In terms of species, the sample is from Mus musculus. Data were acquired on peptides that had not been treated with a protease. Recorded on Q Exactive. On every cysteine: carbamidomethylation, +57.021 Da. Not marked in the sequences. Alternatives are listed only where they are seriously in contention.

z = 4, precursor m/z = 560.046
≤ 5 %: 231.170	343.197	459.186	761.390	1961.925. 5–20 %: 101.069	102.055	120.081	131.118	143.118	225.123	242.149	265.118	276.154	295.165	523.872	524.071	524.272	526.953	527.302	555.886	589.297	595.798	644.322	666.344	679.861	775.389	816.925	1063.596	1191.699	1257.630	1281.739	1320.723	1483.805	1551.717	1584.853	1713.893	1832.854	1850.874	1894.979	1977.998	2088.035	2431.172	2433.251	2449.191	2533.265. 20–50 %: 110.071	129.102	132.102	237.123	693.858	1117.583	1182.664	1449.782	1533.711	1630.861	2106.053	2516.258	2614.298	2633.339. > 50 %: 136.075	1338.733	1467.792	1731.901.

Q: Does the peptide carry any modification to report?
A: No, none to report.

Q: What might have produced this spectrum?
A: IQTYTYEGVEAKRFFKKE, high

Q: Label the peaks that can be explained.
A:
101.07  Q immonium
102.06  E immonium
120.08  F immonium
136.08  Y immonium
225.12  b2-NH3
237.12  internal-TY-CO
242.15  b2
265.12  internal-TY
276.15  y2
343.20  b3
589.30  b5-H2O
761.39  b13-H2O^2+
1182.66  y9
1281.74  y10
1320.72  y11-H2O
1338.73  y11
1449.78  y12-H2O
1467.79  y12
1630.86  y13
1713.89  y14-H2O
1731.90  y14
1894.98  y15
1978.00  y16-H2O
2106.05  y17-H2O

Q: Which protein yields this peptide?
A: Fatty acid-binding protein, intestinal (Fabp2, P55050), residues 115 to 132.